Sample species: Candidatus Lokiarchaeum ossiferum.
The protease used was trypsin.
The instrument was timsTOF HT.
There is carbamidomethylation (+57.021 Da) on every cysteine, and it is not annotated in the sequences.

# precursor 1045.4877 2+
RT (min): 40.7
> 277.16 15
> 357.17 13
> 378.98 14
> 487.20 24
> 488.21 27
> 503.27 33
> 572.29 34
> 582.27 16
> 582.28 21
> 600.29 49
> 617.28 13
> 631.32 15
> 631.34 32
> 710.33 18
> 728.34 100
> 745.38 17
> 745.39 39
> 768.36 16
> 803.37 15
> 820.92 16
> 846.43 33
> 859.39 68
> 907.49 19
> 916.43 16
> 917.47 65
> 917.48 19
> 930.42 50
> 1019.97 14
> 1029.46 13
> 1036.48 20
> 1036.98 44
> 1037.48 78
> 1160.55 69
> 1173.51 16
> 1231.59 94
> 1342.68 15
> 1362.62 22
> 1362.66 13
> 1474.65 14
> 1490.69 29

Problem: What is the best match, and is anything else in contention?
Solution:
#1 EIDELQMANEATNQNLEK (prob. 0.99)

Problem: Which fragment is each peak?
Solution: b6 (728.34) | y11 (1231.59) | parent-NH3^2 iso1 (1037.48) | y10 (1160.55) | b7 (859.39) | y8 (917.47) | b8 (930.42) | b5 (600.29) | parent-NH3^2 (1036.98) | y6 (745.39) | a5 (572.29) | y4 (503.27) | y7 (846.43) | y5 (631.34) | y13 (1490.69) | b4 (487.20) | y12 (1362.62) | b5-H2O (582.28) | parent-H2O^2 (1036.48) | b6-H2O (710.33) | b10 (1173.51) | int NLE (357.17)

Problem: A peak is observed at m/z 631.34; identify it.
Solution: m/z 631.34 is assigned as y5, that is, the last 5 residues (QNLEK), charge 1+.